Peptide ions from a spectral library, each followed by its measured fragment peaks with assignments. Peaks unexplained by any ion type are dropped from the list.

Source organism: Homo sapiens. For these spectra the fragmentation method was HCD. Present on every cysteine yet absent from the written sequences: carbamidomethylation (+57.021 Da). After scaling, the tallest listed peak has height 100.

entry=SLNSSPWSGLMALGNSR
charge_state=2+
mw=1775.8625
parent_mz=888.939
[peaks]
157.097,"4" (int. SP-CO)
158.093,"4" (y1-NH3)
159.092,"13" (Imm-W)
173.129,"62" (a2)
174.088,"7" (int. NS-CO)
175.119,"10" (y1)
184.072,"15" (int. NS-H2O)
185.093,"4" (int. SP)
200.139,"3" (int. LN-CO)
201.124,"36" (b2)
202.083,"26" (int. NS)
228.135,"7" (int. LN)
245.127,"5" (y2-NH3)
256.145,"25" (int. PW-CO)
262.151,"9" (y2)
271.105,"14" (int. NSS-H2O)
284.139,"24" (int. PW)
285.153,"4" (int. LGN)
289.115,"4" (int. NSS)
297.156,"6" (b3-H2O)
315.167,"14" (b3)
353.160,"4" (int. SPW-H2O)
359.166,"4" (y3-NH3)
371.172,"15" (int. SPW)
384.188,"12" (b4-H2O)
402.198,"6" (b4)
428.193,"4" (int. PWSG)
433.217,"37" (y4)
471.222,"6" (b5-H2O)
541.279,"4" (int. PWSGL)
546.300,"23" (y5)
617.338,"31" (y6)
644.825,"5" (y12^2)
672.319,"4" (int. PWSGLM)
748.376,"36" (y7)
861.459,"10" (y8)
918.484,"40" (y9)
987.509,"4" (y10-H2O)
1005.516,"56" (y10)
1191.602,"15" (y11)
1271.621,"6" (y12-NH3)
1288.649,"100" (y12)
1375.677,"11" (y13)
1462.710,"9" (y14)
$$$$
Assignment confidence: firm, 99%

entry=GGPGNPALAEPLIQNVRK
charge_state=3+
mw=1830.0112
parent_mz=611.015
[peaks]
101.072,"21" (Imm-Q)
102.056,"12" (Imm-E)
129.103,"39" (y1-H2O)
130.087,"23" (y1-NH3)
147.114,"34" (y1)
212.104,"29" (b3)
241.132,"9" (a4)
269.125,"60" (b4)
282.182,"43" (int. PAL)
303.216,"7" (y2)
314.174,"7" (int. LAE)
353.220,"23" (int. PALA)
366.142,"56" (b5-NH3)
379.238,"8" (y6^2)
383.170,"10" (b5)
482.264,"26" (int. PALAE)
484.308,"39" (y8^2)
539.823,"9" (y9-H2O^2)
584.349,"9" (y10^2)
640.890,"10" (y11^2)
641.394,"12" (y11^2 isotope)
644.391,"31" (y5)
676.408,"10" (y12^2)
724.936,"51" (y13^2)
757.475,"24" (y6)
967.610,"100" (y8)
1096.654,"22" (y9)
1167.688,"18" (y10)
$$$$
Assignment confidence: firm, 99%

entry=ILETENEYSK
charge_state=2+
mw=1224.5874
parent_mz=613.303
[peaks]
102.056,"16" (Imm-E)
129.102,"24" (y1-H2O)
130.086,"13" (y1-NH3)
136.076,"16" (Imm-Y)
147.113,"31" (y1)
199.180,"100" (a2)
203.102,"4" (int. ET-CO)
213.087,"3" (int. ET-H2O)
215.139,"14" (int. LE-CO)
216.097,"2" (int. EN-CO)
227.175,"50" (b2)
231.098,"4" (int. ET)
234.144,"9" (y2)
243.133,"19" (int. LE)
244.093,"3" (int. EN)
356.220,"3" (b3)
397.207,"10" (y3)
407.155,"3" (int. NEY)
526.248,"5" (y4)
547.751,"4" (y9-H2O^2)
640.289,"12" (y5)
769.334,"10" (y6)
852.365,"3" (y7-H2O)
853.348,"3" (y7-NH3)
870.383,"45" (y7)
981.418,"26" (y8-H2O)
982.397,"9" (y8-NH3)
999.424,"78" (y8)
$$$$
Assignment confidence: firm, 99%

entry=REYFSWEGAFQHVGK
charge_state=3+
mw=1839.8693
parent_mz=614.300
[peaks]
110.073,"11" (Imm-H)
120.082,"26" (Imm-F)
129.067,"2" (int. GA)
129.104,"9" (y1-H2O)
130.087,"2" (y1-NH3)
136.077,"10" (Imm-Y)
147.114,"5" (y1)
159.093,"87" (Imm-W)
186.125,"4" (y2-H2O)
204.136,"24" (y2)
209.141,"2" (int. HV-CO)
237.137,"10" (int. HV)
246.126,"4" (int. SW-CO)
256.110,"4" (int. SW-H2O)
274.121,"6" (int. SW)
303.205,"9" (y3)
316.132,"7" (int. WE)
358.200,"18" (y6^2)
393.720,"7" (y7^2)
413.196,"7" (int. FQH)
422.228,"16" (y8^2)
426.199,"7" (b6-H2O^2)
435.204,"7" (b6^2)
440.265,"24" (y4)
449.217,"13" (b3)
477.748,"14" (y9-H2O^2)
486.751,"2" (y9^2)
499.726,"7" (b7^2)
512.269,"3" (int. FQHV)
519.234,"2" (b8-H2O^2)
528.238,"6" (b8^2)
551.299,"7" (y5-NH3)
571.280,"6" (y10-NH3^2)
579.795,"2" (y10^2)
596.287,"37" (b4)
608.301,"5" (prec-H2O^3)
655.325,"15" (a5)
665.309,"31" (b5-H2O)
683.320,"100" (b5)
715.393,"40" (y6)
769.374,"6" (y13-H2O^2)
769.849,"5" (b12^2)
786.435,"13" (y7)
843.453,"93" (y8)
869.395,"77" (b6)
954.489,"15" (y9-H2O)
970.450,"6" (a7)
972.496,"29" (y9)
998.440,"18" (b7)
1055.465,"18" (b8)
1126.510,"11" (b9)
1158.576,"5" (y10)
1401.643,"6" (b11)
1402.639,"7" (b11 isotope)
$$$$
Assignment confidence: firm, 99%